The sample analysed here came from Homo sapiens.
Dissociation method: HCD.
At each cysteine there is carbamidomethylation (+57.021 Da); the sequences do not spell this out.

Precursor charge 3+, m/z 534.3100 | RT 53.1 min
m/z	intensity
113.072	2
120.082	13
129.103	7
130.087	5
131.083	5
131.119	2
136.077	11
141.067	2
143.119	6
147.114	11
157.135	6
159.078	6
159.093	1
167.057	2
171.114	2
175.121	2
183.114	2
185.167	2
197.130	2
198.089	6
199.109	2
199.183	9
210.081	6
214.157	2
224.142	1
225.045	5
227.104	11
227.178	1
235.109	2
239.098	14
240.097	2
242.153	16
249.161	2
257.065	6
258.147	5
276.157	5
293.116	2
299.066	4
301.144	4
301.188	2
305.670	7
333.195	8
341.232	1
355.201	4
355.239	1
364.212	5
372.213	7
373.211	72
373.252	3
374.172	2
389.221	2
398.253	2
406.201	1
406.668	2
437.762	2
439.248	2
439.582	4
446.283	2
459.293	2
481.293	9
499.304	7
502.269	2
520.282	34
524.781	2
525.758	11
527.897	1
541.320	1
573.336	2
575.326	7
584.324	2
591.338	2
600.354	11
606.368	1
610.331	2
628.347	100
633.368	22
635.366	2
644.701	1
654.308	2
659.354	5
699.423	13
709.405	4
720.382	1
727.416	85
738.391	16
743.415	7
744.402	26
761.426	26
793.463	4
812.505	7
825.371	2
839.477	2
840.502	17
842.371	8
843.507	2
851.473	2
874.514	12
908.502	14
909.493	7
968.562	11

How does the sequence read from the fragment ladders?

For precursor m/z 534.3100 and charge 3+: neutral mass 1599.908 Da.

y ladder, starting at 19.018 for water plus a proton, read from the C-terminus:
y1 147.114: +128.096 = K
y2 276.157: +129.043 = E
y3 373.211: +97.054 = P
y4 520.282: +147.071 = F
y5 633.368: +113.086 = L/I
y6 761.426: +128.058 = Q
y7 874.514: +113.088 = L/I
Beyond the last y ion, up to the whole peptide (MH+): 726.40 = a gap of unknown composition

The b series goes from the N-terminus, and its starting value is a proton (1.007):
b 341.232: +340.225 = a gap of unknown composition
b 398.253: +57.021 = G
b 499.304: +101.051 = T
b 628.347: +129.043 = E
b 727.416: +99.069 = V
b 840.502: +113.086 = L/I
b 968.562: +128.060 = Q

That gives [340.225]GTEVLQLFPEK; these steps do not settle the rest. Read L as L or I.

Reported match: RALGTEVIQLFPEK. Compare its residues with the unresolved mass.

340.225 Da is RAL, whose residues add up to 340.222.
Peptide mass: 1599.898 Da (calculated).

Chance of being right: 99%
Annotation:
147.114 y1 +K
276.157 y2 +E
373.211 y3 +P
520.282 y4 +F
633.368 y5 +L
761.426 y6 +Q
874.514 y7 +I
437.762 y7²⁺
341.232 b3 +RAL
398.253 b4 +G
499.304 b5 +T
628.347 b6 +E
727.416 b7 +V
364.212 b7²⁺
840.502 b8 +I
968.562 b9 +Q
129.103 y1-H2O
130.087 y1-NH3
258.147 y2-H2O
355.201 y3-H2O
502.269 y4-H2O
743.415 y6-H2O
744.402 y6-NH3
372.213 y6-H2O²⁺
481.293 b5-H2O
610.331 b6-H2O
305.670 b6-H2O²⁺
709.405 b7-H2O
600.354 a6
699.423 a7
812.505 a8
131.083 internal GT-CO
141.067 internal GT-H2O
143.119 internal LG-CO
159.078 internal GT
171.114 internal LG
199.109 internal PE-CO
214.157 internal IQ-CO
227.104 internal PE
242.153 internal IQ
355.239 internal IQL
374.172 internal FPE
389.221 internal QLF
120.082 immonium F